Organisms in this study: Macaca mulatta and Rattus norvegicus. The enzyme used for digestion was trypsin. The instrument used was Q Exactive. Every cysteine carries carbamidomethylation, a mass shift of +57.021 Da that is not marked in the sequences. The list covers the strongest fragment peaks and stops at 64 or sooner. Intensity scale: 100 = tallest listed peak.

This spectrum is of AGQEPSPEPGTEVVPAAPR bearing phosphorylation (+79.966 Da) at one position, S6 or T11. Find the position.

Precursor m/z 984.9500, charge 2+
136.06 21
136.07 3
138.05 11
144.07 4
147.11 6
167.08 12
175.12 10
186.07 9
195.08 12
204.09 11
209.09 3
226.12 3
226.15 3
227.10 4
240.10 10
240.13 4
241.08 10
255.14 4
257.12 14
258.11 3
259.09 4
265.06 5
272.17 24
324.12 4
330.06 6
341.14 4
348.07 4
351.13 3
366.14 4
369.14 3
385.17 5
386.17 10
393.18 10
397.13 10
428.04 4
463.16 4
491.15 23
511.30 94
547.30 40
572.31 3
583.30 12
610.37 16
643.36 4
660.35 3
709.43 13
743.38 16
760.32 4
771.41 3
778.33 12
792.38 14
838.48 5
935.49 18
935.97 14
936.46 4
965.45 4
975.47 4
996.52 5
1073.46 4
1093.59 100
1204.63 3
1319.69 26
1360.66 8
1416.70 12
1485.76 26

S6 is the modified position, so the peptide reads AGQEPS(ph)PEPGTEVVPAAPR. Localization to S6 is in line with y11^2 at 547.30, y11 at 1093.59 and y13 at 1319.69; localization to T11 is not.

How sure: 0.99
Peak labels: y1 = 175.12, internal EP-18 = 209.09, internal EP = 227.10, b3-17 = 240.10, internal PAA = 240.13, y2-17 = 255.14, b3 = 257.12, internal QE = 258.11, internal PS(ph) = 265.06, y2 = 272.17, b4-17 = 369.14, internal EPGT = 385.17, b4 = 386.17, internal EPS(ph)P = 491.15, y5 = 511.30, y11^2 = 547.30, internal PGTEVV = 583.30, y6 = 610.37, y13^2 = 660.35, y7 = 709.43, y15-98^2 = 743.38, b8-98 = 778.33, y15^2 = 792.38, y8 = 838.48, parent-98^2 = 935.97, y11 = 1093.59, y12-18 = 1204.63, y13 = 1319.69, y15-98 = 1485.76